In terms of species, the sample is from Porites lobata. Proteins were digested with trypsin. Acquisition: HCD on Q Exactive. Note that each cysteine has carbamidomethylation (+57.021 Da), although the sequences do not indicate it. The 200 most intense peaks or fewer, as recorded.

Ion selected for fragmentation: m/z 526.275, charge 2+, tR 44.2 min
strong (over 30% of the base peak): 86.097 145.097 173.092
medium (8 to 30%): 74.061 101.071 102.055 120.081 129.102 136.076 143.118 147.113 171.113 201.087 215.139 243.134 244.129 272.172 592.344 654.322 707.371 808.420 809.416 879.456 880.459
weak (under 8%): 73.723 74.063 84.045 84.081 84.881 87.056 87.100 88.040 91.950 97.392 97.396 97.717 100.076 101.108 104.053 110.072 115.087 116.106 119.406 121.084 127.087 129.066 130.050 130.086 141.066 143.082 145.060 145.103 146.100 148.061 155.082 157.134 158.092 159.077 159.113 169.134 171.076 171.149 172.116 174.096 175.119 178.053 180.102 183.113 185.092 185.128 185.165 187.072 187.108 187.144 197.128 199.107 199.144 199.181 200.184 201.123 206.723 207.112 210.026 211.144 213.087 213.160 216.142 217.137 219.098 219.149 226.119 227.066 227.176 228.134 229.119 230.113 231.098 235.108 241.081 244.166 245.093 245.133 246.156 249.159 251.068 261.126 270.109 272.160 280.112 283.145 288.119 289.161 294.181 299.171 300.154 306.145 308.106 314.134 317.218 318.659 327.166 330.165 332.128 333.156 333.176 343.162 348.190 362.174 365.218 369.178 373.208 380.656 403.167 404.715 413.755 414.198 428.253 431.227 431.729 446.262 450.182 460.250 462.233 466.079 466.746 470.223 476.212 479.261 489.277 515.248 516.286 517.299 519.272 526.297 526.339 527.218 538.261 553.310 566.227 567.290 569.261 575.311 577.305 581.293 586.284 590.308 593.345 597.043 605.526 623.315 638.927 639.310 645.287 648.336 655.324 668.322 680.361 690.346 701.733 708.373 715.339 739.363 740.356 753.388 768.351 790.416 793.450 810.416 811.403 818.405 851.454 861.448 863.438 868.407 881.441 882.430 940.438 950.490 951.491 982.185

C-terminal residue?
Lysine, K.

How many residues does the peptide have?
10 residues long.

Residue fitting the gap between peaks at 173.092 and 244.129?
A residue mass of 71.037, that of alanine (A), matches the observed gap of 71.037.

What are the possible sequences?
1. TAATDLNAFK | 99%

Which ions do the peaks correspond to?
a1 74.06
immonium K-NH3 84.08
immonium L/I 86.10
immonium N 87.06
immonium L/I+i 87.10
immonium D 88.04
immonium K 101.11
AA-CO internal 115.09
immonium F 120.08
immonium F+i 121.08
y1-H2O 129.10
y1-NH3 130.09
AA internal 143.08
a2 145.10
a2+i 146.10
y1 147.11
b2-H2O 155.08
b2 173.09
b2+i 174.10
DL-CO internal 201.12
b3-H2O 226.12
LN internal 228.13
DL internal 229.12
b3 244.13
b3+i 245.13
ATD-H2O internal 270.11
ATD internal 288.12
y2 294.18
LNA internal 299.17
b4-H2O 327.17
TDL internal 330.17
NAF internal 333.16
DLN internal 343.16
y3-NH3 348.19
y3 365.22
y7^2 404.72
DLNA internal 414.20
y8-H2O^2 431.23
y8-H2O^2+i 431.73
y4-NH3 462.23
y9-H2O^2 466.75
y4 479.26
y5 592.34
y5+i 593.35
y6-NH3 690.35
y6 707.37
y6+i 708.37
b8-H2O 740.36
y7-H2O 790.42
y7 808.42
y7+i 809.42
y7+2i 810.42
y8-H2O 861.45
y8 879.46
y8+i 880.46
y9 950.49
y9+i 951.49

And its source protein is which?
Uridylate-specific endoribonuclease (PLOB_00012313, A0ABN8QY48), residues 130 to 139.

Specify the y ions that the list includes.
y1, y2, y3, y4, y5, y6, y7, y8 and y9.

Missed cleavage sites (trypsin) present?
None were missed.